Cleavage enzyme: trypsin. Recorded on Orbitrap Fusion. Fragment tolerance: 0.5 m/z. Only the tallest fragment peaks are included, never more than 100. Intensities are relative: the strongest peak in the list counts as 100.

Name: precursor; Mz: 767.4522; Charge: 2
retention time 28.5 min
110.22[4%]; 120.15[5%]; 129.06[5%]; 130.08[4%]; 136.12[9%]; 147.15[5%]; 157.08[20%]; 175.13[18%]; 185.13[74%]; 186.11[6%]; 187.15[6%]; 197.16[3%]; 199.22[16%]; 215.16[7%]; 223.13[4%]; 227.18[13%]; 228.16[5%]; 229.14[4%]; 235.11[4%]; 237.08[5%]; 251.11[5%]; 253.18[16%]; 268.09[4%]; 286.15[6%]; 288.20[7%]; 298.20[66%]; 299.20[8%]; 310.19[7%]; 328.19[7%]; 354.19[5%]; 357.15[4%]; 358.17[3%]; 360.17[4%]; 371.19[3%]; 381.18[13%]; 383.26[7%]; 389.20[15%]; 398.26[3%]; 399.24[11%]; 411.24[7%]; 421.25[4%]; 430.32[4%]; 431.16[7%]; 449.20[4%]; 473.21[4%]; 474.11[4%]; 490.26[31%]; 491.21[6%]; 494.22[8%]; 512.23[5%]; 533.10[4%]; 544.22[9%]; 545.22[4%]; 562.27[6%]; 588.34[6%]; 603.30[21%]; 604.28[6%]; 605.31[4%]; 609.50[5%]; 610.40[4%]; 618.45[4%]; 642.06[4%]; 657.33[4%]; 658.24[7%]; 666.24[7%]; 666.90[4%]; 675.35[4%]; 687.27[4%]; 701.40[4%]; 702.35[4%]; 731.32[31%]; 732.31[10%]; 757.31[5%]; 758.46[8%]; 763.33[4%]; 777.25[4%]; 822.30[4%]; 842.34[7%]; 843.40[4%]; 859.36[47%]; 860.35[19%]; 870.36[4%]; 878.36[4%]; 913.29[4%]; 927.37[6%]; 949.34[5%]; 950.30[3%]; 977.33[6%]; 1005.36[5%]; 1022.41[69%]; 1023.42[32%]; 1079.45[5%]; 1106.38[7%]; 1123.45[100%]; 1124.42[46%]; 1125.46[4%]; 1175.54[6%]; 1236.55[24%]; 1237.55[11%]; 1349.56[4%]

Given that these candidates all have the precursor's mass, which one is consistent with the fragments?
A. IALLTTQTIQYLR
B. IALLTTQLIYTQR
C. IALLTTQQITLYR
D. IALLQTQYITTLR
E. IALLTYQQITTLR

Candidate E. Count of matched b and y ions: 14 for A, 12 for B, 12 for C, 15 for D and 19 for E.

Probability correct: 99%
Annotation:
imm. Y: 136.12
a2 or y1-H2O: 157.08
y1: 175.13
b2: 185.13
y2: 288.20
b3: 298.20
y3-H2O: 371.19
a4: 383.26
y3: 389.20
b4: 411.24
y4-NH3: 473.21
y4: 490.26
y4 M+1: 491.21
b5-H2O: 494.22
b5: 512.23
y5: 603.30
y5 M+1: 604.28
b6-H2O: 657.33
b6: 675.35
y6: 731.32
y6 M+1: 732.31
y7: 859.36
y7 M+1: 860.35
y8: 1022.41
y8 M+1: 1023.42
y9: 1123.45
y9 M+1: 1124.42
y10: 1236.55
y10 M+1: 1237.55
y11: 1349.56